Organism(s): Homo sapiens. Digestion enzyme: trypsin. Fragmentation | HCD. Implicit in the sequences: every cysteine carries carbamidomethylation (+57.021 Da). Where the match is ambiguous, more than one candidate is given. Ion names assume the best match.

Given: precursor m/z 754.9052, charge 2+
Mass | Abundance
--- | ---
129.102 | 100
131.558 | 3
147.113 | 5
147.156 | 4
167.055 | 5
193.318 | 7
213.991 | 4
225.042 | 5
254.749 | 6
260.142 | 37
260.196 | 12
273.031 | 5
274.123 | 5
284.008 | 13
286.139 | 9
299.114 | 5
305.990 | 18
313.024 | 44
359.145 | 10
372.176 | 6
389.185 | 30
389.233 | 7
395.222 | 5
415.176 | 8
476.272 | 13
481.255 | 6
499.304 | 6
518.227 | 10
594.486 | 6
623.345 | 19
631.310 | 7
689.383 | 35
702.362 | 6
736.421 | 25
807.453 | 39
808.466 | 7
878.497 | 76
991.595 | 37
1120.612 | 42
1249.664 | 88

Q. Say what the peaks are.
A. 147.11 (y1 +K) | 260.20 (y2 +L) | 389.23 (y3 +E) | 476.27 (y4 +S) | 623.35 (y5 +F) | 736.42 (y6 +L) | 807.45 (y7 +A) | 878.50 (y8 +A) | 991.60 (y9 +L) | 1120.61 (y10 +E) | 1249.66 (y11 +E) | 689.38 (y12(2+) +K) | 260.14 (b2 +MK) | 389.19 (b3 +E) | 518.23 (b4 +E) | 631.31 (b5 +L) | 129.10 (y1-H2O) | 395.22 (y7-H2O(2+)) | 372.18 (internal EEL)

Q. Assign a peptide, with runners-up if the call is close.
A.
#1 MKEELAALFSELK (99%)

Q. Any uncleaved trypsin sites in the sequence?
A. 1: after K2.

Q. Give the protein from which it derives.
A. Tripartite motif-containing protein 73 (TRIM73, Q86UV7), residues 132 to 144; it is shared, with other genes numbering 1.

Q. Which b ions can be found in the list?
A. b2, b3, b4 and b5.

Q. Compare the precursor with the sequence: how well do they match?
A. That is an error of +0.2 ppm, since the calculated m/z is 754.9051.